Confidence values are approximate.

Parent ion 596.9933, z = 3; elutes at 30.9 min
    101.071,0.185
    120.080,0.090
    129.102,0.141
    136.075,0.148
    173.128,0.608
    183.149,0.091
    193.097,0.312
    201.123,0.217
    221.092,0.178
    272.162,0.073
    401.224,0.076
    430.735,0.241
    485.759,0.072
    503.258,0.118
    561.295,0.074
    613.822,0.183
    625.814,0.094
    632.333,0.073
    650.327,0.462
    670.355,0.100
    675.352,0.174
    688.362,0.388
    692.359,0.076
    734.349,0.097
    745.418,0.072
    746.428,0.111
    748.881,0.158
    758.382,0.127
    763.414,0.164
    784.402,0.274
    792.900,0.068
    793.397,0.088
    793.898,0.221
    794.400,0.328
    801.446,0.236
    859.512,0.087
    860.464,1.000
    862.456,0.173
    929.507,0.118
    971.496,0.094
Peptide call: TGGGKSSLLQPLFEQAR (probable, 90%)
Formula: C78H129N23O25
Matched intensity: 55%
Bonds covered: 6 of 16
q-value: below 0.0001
Protein: Sel1 domain protein repeat-containing protein (Amuc_2163, B2UPU2)
Order taken from the database: T1-L8, E14-R17
Ions assigned: 101.071: imm Q, 120.080: imm F, 173.128: int. SL-CO, 201.123: int. SL, 401.224: b9(2+), 430.735: y7(2+), 485.759: y8-H2O(2+), 503.258: y4, 650.327: y5, 670.355: b8-H2O, 688.362: b8, 763.414: y6, 801.446: b9, 860.464: y7, 929.507: b10, 971.496: y8-NH3

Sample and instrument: Sample origin: Akkermansia muciniphila ATCC BAA-835. The peptides come from proteins digested with trypsin. Acquired on Orbitrap Exploris 480 with HCD.